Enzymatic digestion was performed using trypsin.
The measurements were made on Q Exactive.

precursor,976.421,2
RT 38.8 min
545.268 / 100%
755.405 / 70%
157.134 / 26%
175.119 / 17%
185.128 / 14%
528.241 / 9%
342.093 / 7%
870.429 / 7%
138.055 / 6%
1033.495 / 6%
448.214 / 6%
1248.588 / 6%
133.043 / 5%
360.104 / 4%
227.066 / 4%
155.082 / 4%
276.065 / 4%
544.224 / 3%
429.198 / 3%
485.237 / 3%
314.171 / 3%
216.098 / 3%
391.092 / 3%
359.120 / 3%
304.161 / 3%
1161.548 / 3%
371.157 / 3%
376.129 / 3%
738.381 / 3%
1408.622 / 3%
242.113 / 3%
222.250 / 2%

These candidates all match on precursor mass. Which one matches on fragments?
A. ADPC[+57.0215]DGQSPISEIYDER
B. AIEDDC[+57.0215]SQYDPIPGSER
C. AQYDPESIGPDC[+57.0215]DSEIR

Answer: B
The matched b and y ions number 2 for A, 14 for B and 1 for C.

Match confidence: 99%
Fragment matches: 133.043 is imm(C(cam)) | 155.082 is internal PG | 157.134 is a2+ | 175.119 is y1+ | 185.128 is b2+ | 216.098 is internal SQ | 242.113 is internal PGS | 276.065 is internal DC[+57.0215] | 304.161 is y2+ | 314.171 is b3+ | 342.093 is internal EDD-H2O | 360.104 is internal EDD | 371.157 is internal PGSE | 376.129 is internal C[+57.0215]SQ | 391.092 is internal DDC[+57.0215] | 429.198 is b4+ | 448.214 is y4+ | 528.241 is y5-NH3+ | 544.224 is b5+ | 545.268 is y5+ | 738.381 is y7-NH3+ | 755.405 is y7+ | 870.429 is y8+ | 1033.495 is y9+ | 1161.548 is y10+ | 1248.588 is y11+ | 1408.622 is y12+